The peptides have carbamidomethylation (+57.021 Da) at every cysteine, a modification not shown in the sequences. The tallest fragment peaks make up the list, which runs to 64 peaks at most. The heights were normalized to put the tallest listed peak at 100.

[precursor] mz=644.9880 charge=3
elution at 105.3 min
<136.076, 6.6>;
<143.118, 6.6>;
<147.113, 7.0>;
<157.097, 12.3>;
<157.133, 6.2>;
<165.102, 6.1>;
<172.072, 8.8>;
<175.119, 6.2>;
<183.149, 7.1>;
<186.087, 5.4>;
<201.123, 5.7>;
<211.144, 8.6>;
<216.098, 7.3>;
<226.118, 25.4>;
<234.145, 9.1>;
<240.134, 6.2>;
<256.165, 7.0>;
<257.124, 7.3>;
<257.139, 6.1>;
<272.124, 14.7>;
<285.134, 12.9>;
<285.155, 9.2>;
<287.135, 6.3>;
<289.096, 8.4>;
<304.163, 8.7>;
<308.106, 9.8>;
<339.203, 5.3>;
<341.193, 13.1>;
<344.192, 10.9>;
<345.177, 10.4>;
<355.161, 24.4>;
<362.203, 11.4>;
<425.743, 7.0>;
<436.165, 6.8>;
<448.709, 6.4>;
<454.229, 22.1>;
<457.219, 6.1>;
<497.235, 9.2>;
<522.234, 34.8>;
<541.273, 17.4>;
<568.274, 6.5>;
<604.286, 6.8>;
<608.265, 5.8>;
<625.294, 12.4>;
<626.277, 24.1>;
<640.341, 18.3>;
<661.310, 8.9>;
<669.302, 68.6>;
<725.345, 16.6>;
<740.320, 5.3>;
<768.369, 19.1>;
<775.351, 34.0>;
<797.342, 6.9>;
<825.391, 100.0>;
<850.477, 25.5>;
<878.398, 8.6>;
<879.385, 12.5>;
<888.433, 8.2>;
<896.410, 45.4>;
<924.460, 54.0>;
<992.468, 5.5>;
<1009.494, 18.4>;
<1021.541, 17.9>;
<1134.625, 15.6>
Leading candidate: VGDPQEVNGIVGVFCQSK
Estimated confidence: near certain, 99%
Also possible: none close
Error: +0.5 ppm
Explained intensity: 69%
Bond coverage: 14 of 17
Peak assignments: 825.391 (y7), 669.302 (y5), 924.460 (y8), 896.410 (b9), 522.234 (y4), 226.118 (int(PQ)), 355.161 (int(PQE)), 626.277 (b6), 454.229 (int(PQEV)), 768.369 (y6), 1009.494 (b10), 725.345 (b7), 272.124 (b3), 879.385 (b9-NH3), 625.294 (int(PQEVNG)), 157.097 (b2), 362.203 (y3), 344.192 (y3-H2O), 345.177 (y3-NH3), 308.106 (int(FC)), 497.235 (b5), 285.155 (int(NGI)), 234.145 (y2), 172.072 (int(NG)), 304.163 (int(GVF)), 878.398 (b9-H2O), 289.096 (int(CQ)), 216.098 (int(QS)), 147.113 (y1), 256.165 (int(VGV)), 436.165 (int(FCQ)), 568.274 (int(PQEVN)), 608.265 (b6-H2O), 992.468 (b10-NH3)
Likely interfering peptide: HFATFGNLSTNAAILGNPLVAEHGK, charge 4, m/z 645.59; its peaks: 285.134 (b2), 341.193 (y3), 457.219 (b4), 541.273 (y5), 604.286 (b5), 640.341 (y6), 661.310 (b6), 775.351 (b7), 850.477 (y8), 888.433 (b8), 1021.541 (y10), 1134.625 (y11)

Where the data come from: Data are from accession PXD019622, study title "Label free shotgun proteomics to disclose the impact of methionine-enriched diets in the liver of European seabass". This sample is of Dicentrarchus labrax origin. Experimental condition: material: liver; time: 85 days of feeding. Digestion enzyme: trypsin. Run on Q Exactive.